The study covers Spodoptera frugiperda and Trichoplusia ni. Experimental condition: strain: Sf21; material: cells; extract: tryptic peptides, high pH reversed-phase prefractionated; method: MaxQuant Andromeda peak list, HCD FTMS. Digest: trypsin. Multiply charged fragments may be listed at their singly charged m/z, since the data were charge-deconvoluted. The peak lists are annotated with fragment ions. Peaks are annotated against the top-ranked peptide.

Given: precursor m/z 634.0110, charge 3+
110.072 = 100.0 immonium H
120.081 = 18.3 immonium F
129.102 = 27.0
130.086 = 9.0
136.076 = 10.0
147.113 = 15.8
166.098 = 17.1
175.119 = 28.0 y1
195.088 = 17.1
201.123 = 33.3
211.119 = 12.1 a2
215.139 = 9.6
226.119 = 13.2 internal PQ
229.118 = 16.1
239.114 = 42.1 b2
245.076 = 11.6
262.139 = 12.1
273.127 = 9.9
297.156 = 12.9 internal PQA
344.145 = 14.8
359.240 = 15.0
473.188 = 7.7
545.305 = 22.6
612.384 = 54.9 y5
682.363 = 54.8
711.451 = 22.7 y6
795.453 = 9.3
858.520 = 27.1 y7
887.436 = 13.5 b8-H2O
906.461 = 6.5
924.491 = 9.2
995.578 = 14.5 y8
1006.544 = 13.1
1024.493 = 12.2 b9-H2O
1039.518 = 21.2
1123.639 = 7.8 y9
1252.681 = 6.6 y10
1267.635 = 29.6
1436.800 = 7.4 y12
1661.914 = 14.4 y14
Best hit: HTPQALEQHFVPLVQR [0.99]
Mods: none
Formula: C86H134N26O23
Calculated mass: 1899.0115 Da
Error: -0.2 ppm
Intensity explained: 51%
Cleavages seen: 9 of 15
Termini: one end was not made by the enzyme